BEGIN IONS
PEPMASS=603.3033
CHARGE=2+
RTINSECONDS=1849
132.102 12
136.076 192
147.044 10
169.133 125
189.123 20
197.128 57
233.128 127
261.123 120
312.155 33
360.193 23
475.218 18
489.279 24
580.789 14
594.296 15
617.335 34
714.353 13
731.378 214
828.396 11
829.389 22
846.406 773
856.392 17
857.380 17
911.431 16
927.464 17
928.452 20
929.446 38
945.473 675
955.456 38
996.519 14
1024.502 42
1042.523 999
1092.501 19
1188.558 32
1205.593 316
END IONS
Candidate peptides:
  YPVDNQRGSGL (prob. 99%)
PTMs: none
Monoisotopic mass: 1204.5836 Da
Bonds covered: 8 of 10
Protein: Actin-binding protein WASF2 (WASF2, Q9Y6W5)
Location: 276-286
Residues the ladder does not order: R7-S9
Annotation: 1042.523 -> y10 | 846.406 -> y8 | 945.473 -> y9 | 1205.593 -> precursor | 731.378 -> y7 | 136.076 -> imm. Y | 233.128 -> a2 | 169.133 -> int(PV-28) | 261.123 -> b2 | 197.128 -> int(PV) | 617.335 -> y6 | 312.155 -> int(PVD) | 489.279 -> y5 | 360.193 -> b3 | 928.452 -> y9-17 | 189.123 -> y2 | 475.218 -> b4 | 927.464 -> y9-18 | 856.392 -> b7-17 | 594.296 -> precursor-18^2 | 714.353 -> y7-17 | 132.102 -> y1 | 828.396 -> y8-18

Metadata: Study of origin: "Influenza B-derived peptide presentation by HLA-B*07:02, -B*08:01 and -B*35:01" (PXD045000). The sample was obtained from Homo sapiens. Cryomilled cell lysis, HLA-I immunoaffinity purification with W6/32, acid elution, RP-HPLC fractionation pooled into 9 pools, iRT peptides spiked; DDA LC-MS/MS on Q Exactive Plus. Sample details: strain: C1R.B*35:01; material: B-lymphoblastoid cells; genotype: transfected with HLA-B*35:01; treatment: uninfected; extract: HLA class I peptides immunopurified with W6/32 antibody; fraction: pool 1. No protease was added before measurement.